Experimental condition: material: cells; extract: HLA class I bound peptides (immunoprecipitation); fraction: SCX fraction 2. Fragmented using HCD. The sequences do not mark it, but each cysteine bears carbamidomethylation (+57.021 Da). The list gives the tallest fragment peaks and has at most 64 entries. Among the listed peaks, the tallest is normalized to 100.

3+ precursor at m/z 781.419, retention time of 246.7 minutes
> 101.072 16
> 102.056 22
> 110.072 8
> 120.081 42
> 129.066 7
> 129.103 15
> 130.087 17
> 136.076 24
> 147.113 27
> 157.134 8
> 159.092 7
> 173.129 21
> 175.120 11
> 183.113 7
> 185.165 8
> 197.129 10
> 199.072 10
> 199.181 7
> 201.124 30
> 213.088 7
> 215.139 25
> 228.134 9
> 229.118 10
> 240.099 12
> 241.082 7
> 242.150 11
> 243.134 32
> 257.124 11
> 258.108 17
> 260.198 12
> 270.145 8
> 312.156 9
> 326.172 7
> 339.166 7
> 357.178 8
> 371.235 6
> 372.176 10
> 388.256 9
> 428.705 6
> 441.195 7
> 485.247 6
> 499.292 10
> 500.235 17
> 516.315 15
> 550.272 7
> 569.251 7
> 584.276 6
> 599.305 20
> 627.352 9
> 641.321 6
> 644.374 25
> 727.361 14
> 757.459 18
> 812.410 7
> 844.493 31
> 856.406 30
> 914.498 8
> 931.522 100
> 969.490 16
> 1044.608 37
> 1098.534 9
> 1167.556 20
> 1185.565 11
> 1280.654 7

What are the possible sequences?
LEEQVQELESLISSLQQQLK
Probability: 99%

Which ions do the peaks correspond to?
{"147.113": "y1 +K", "260.198": "y2 +L", "388.256": "y3 +Q", "516.315": "y4 +Q", "644.374": "y5 +Q", "757.459": "y6 +L", "844.493": "y7 +S", "931.522": "y8 +S", "1044.608": "y9 +I", "243.134": "b2 +LE", "372.176": "b3 +E", "500.235": "b4 +Q", "599.305": "b5 +V", "727.361": "b6 +Q", "856.406": "b7 +E", "969.490": "b8 +L", "1098.534": "b9 +E", "1185.565": "b10 +S", "129.103": "y1-H2O", "130.087": "y1-NH3", "499.292": "y4-NH3", "627.352": "y5-NH3", "914.498": "y8-NH3", "1167.556": "b10-H2O", "215.139": "a2", "173.129": "internal-SL-CO", "183.113": "internal-SL-H2O", "201.124": "internal-SL", "228.134": "internal-QV", "240.099": "internal-EQ-H2O", "242.150": "internal-LQ", "257.124": "internal-QQ", "258.108": "internal-EQ", "339.166": "internal-EQV-H2O", "357.178": "internal-EQV", "101.072": "imm. Q", "102.056": "imm. E"}